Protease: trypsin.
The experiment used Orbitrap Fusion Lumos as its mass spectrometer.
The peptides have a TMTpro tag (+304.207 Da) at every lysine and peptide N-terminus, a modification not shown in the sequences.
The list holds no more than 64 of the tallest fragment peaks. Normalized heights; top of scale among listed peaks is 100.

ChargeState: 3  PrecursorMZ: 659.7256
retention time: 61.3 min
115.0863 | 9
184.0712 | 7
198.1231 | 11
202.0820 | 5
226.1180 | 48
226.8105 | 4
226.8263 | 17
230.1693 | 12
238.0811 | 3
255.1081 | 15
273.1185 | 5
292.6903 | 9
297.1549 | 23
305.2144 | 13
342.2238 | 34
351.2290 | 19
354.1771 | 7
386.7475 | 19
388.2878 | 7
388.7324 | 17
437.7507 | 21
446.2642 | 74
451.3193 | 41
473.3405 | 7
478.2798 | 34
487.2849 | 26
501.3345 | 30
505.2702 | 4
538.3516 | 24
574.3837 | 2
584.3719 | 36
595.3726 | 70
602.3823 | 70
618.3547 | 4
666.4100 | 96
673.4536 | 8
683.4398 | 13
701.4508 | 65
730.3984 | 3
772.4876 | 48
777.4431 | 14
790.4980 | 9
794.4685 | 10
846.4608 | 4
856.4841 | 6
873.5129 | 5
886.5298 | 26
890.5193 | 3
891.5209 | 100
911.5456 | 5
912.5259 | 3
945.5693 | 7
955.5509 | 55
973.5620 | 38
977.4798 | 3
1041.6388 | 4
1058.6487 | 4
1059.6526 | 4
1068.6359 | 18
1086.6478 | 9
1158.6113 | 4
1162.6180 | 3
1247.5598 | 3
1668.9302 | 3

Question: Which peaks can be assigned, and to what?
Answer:
  891.5209 y6
  666.4100 y4
  446.2642 y6^2
  602.3823 b3
  595.3726 y3
  701.4508 b4
  955.5509 b7-H2O
  226.1180 int. PQ
  772.4876 b5
  451.3193 y1
  973.5620 b7
  584.3719 b3-H2O
  501.3345 b2
  886.5298 b6
  538.3516 y2
  297.1549 int. PQA
  437.7507 y6-NH3^2
  1068.6359 b8-H2O
  388.7324 y5-H2O^2
  255.1081 int. ANS-H2O
  777.4431 y5-NH3
  305.2144 intact tag
  683.4398 b4-H2O
  198.1231 int. PQ-CO
  794.4685 y5
  1086.6478 b8
  673.4536 a4
  354.1771 int. PQAG
  473.3405 a2
  184.0712 int. NS-H2O
  945.5693 a7
  273.1185 int. ANS
  873.5129 y6-H2O
  202.0820 int. NS
  1059.6526 a8 13C
  1058.6487 a8
  574.3837 a3

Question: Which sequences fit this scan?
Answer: PVTVANSIPQAGSK
Probability: 99%

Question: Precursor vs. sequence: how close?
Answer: The error is -0.1 ppm, given a calculated m/z of 659.7257.

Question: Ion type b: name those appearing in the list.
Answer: b2, b3, b4, b5, b6, b7 and b8.